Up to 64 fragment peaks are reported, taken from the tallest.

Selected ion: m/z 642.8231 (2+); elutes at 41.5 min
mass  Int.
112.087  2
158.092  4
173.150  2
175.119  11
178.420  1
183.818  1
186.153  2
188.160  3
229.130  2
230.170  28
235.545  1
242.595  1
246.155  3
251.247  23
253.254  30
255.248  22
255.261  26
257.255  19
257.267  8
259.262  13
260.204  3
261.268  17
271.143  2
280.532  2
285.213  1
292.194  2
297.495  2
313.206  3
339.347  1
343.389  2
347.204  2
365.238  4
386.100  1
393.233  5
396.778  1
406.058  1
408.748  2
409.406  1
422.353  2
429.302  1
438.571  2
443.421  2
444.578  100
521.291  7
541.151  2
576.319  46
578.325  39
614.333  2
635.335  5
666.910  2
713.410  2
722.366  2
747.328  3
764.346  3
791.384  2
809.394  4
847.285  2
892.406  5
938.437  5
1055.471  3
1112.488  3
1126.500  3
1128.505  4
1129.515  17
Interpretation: [+229.1629]-YQNSSETAR
Posterior probability: 0.90
Modified residues: a TMT 6/10/11-plex tag on the N-terminus
Chemical formula: C50[13C]4H86N15[15N]O20
Calculated monoisotopic mass: 1283.6309 Da
Mass error: +0.6 ppm
Explained intensity: 19%
Protein match: Vacuolar protein sorting-associated protein 45 (MGAL_10B030524, A0A8B6CSC2)
Organism: Mytilus galloprovincialis
Peak annotations: 112.09 -> imm R-NH3, 158.09 -> y1-NH3, 175.12 -> y1, 229.13 -> y2-NH3, 230.17 -> intact tag, 246.16 -> y2, 347.20 -> y3, 365.24 -> a1, 393.23 -> b1, 521.29 -> b2, 635.34 -> b3, 722.37 -> b4, 747.33 -> y7-NH3, 764.35 -> y7, 791.38 -> b5-H2O, 809.39 -> b5, 892.41 -> y8, 938.44 -> b6

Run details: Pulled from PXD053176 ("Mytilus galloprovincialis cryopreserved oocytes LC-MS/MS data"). Sample origin: Mytilus galloprovincialis. The sample: material: oocytes; multiplexed conditions: seawater control, DMSO 1.5 M, ethylene glycol 1.5 M, each cryoprotectant with flash freezing or monitored slow freezing; fraction: 2. Enzyme: trypsin. Data were collected on LTQ Orbitrap Elite.